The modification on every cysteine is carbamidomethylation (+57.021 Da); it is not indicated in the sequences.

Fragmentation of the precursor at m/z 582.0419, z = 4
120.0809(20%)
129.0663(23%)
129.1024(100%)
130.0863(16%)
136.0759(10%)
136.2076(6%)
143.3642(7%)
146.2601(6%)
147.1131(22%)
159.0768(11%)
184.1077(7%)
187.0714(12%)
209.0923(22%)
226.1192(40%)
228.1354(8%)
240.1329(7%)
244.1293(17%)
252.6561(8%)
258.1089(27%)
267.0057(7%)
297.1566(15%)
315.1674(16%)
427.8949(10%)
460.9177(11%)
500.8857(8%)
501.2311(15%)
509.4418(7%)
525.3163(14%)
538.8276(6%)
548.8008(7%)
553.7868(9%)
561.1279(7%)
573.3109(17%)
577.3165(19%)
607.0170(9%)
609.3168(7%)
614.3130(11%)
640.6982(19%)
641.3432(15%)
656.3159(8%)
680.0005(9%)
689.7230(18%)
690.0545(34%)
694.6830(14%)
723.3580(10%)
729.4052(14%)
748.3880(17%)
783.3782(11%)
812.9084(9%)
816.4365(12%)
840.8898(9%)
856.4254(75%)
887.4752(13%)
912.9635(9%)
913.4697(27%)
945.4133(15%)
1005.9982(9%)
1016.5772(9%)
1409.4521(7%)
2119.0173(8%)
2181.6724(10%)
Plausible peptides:
* DKAGEISEDVHEKASGFGHAIK (confidence 0.99)
Chemical formula: C100H157N29O35
Calculated monoisotopic mass: 2324.1397 Da
Precursor error: -0.5 ppm
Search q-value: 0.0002
Species: Trichoplusia ni
Measured neutral mass: 2324.138 Da
Peak identities: 120.0809 (Imm-F), 129.0663 (int AG), 129.1024 (y1-H2O), 130.0863 (y1-NH3), 147.1131 (y1), 159.0768 (int AS), 187.0714 (int GE), 226.1192 (b2-H2O), 244.1293 (b2), 258.1089 (int AGE), 297.1566 (b3-H2O), 315.1674 (b3), 427.8949 (y12³⁺), 460.9177 (y13³⁺), 501.2311 (b5), 525.3163 (y5), 614.3130 (b6), 641.3432 (y12²⁺), 694.6830 (y20³⁺), 729.4052 (y7), 748.3880 (y14²⁺), 812.9084 (y15²⁺), 816.4365 (y8), 856.4254 (y16²⁺), 887.4752 (y9), 912.9635 (y17²⁺), 945.4133 (b9), 1005.9982 (y19²⁺)

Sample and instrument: The sample was taken from Trichoplusia ni. The sample: strain: High Five cells; material: purified recombinant human UBR4/KCMF1/CALM1 complex with copurified insect proteins; extract: HisTrap affinity and size-exclusion purification. For digestion, Asp-N was used. Spectra from Orbitrap Exploris 480, fragmentation method HCD.